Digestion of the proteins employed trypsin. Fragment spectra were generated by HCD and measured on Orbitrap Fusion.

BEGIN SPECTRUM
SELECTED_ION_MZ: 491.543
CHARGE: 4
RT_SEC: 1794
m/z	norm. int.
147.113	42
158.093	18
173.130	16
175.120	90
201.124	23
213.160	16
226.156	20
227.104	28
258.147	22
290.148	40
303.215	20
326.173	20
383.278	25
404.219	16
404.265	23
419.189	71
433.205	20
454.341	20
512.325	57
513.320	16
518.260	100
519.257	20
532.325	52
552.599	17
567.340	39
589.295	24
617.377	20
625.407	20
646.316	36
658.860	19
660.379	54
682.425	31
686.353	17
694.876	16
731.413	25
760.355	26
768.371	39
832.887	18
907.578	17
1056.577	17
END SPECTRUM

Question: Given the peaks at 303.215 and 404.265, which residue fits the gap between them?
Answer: The distance between the peaks is 101.050, which fits the residue mass of threonine (T), 101.048.

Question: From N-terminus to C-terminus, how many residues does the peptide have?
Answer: Residue count: 17.

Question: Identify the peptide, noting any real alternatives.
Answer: RLLELGPKPEVAQQTRK [confident, 99%]

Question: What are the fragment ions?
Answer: {"y1+": 147.113, "y2+": 303.215, "y3+": 404.265, "y4+": 532.325, "y5+": 660.379, "y6+": 731.413, "y9+": 1056.577, "b3+": 383.278, "b4+": 512.325, "b5+": 625.407, "b6+": 682.425, "b8+": 907.578, "b10++": 567.340, "y4-NH3++": 258.147, "int PEV": 326.173}